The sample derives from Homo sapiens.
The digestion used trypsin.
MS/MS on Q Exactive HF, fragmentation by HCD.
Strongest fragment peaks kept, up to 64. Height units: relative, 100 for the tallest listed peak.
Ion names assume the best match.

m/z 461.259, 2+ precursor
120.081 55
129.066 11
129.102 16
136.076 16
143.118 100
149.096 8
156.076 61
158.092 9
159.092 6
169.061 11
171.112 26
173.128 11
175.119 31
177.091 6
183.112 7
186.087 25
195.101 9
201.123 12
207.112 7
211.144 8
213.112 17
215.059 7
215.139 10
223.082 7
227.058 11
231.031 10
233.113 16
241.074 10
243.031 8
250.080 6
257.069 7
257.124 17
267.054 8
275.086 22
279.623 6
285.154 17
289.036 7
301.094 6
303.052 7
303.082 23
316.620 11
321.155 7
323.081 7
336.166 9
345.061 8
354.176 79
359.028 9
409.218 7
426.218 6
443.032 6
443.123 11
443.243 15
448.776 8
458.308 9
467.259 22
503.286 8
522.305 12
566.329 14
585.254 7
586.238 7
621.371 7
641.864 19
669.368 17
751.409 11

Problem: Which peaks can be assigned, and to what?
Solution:
  156.076 y1
  257.124 y2
  354.176 y3
  467.259 y4
  566.329 y5
  751.409 y7
  171.112 b2
  336.166 y3-H2O
  143.118 a2
  285.154 int(GQV)

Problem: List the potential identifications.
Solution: GIGQVLPTH
Posterior probability: 99%